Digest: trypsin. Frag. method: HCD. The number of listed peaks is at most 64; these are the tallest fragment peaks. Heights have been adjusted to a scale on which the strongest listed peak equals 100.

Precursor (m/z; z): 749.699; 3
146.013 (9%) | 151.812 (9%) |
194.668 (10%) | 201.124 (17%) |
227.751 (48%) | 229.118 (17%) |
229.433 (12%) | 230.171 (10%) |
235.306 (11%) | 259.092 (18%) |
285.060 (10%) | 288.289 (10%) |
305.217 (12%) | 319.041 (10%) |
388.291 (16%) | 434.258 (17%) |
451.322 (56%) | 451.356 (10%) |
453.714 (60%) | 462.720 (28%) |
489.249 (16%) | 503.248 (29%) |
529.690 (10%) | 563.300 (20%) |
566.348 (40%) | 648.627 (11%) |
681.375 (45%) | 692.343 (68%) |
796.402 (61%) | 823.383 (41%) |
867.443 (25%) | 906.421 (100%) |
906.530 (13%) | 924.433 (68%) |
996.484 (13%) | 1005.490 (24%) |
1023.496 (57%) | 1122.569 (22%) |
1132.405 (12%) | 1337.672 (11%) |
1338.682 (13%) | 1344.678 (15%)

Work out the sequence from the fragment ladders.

A precursor at m/z 749.699 with charge 3+ means a neutral mass of 2246.075 Da.

y ions, from the C-terminus, starting at water plus a proton (19.018):
y1 451.322: +432.304 = K(+304.21)
y2 566.348: +115.026 = D
y3 681.375: +115.027 = D
y4 796.402: +115.027 = D
y5 867.443: +71.041 = A
y6 996.484: +129.041 = E
Whole peptide (MH+) minus the last y ion: 1250.60 = a gap of unknown composition

Starting from a proton (1.007), the b series reads from the N-terminus:
b1 434.258: +433.251 = E with the terminal +304.21
b2 563.300: +129.042 = E
b3 692.343: +129.043 = E
b4 823.383: +131.040 = M
b5 924.433: +101.050 = T
b6 1023.496: +99.063 = V
b7 1122.569: +99.073 = V

From b 1122.569, y 996.484 and the neutral mass: 129.04 = E

Assigned peptide (+304.21)-EEEMTVVEEADDDK(+304.21), theoretical mass 2246.076 Da.

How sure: 0.99
Ion assignments:
ion	m/z
y1	451.322
y2	566.348
y3	681.375
y4	796.402
y5	867.443
y6	996.484
b1	434.258
b2	563.300
b3	692.343
b4	823.383
b5	924.433
b6	1023.496
b7	1122.569
b5-H2O	906.421
b6-H2O	1005.490
TV internal	201.124
VE internal	229.118
EE internal	259.092
cleaved tag	305.217